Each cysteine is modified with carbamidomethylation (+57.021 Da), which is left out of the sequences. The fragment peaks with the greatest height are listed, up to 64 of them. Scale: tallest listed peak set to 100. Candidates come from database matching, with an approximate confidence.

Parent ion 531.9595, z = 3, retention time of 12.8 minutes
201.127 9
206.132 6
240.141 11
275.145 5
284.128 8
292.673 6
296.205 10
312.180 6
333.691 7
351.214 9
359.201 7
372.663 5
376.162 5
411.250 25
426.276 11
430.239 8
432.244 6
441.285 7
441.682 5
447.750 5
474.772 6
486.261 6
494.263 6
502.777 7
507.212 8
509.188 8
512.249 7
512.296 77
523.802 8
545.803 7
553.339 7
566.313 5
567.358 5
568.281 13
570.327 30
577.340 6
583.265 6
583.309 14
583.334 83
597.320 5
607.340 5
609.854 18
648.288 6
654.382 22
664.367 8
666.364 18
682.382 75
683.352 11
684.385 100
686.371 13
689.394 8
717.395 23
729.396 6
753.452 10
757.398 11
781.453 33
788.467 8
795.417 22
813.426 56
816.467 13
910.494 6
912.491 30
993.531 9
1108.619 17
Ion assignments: 312.180 -> y2+, 411.250 -> y3+, 206.132 -> y3++, 512.296 -> y4+, 583.334 -> y5+, 684.385 -> y6+, 813.426 -> y7+, 912.491 -> y8+, 1108.619 -> y10+, 486.261 -> b4+, 583.309 -> b5+, 682.382 -> b6+, 781.453 -> b7+, 910.494 -> b8+, 566.313 -> y5-NH3+, 666.364 -> y6-H2O+, 333.691 -> y6-H2O++, 795.417 -> y7-H2O+, 447.750 -> y8-H2O++, 545.803 -> y10-H2O++, 609.854 -> y11-H2O++, 664.367 -> b6-H2O+, 993.531 -> b9-H2O+, 201.127 -> a2+, 654.382 -> a6+, 753.452 -> a7+
Peptide call: DIEKPVVETATVHR [0.99]
PTMs: none | Calculated mass: 1592.8522 Da | Explained intensity: 67% | Observed mass: 1592.857 Da

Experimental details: The protease used was trypsin. Recorded on timsTOF Pro.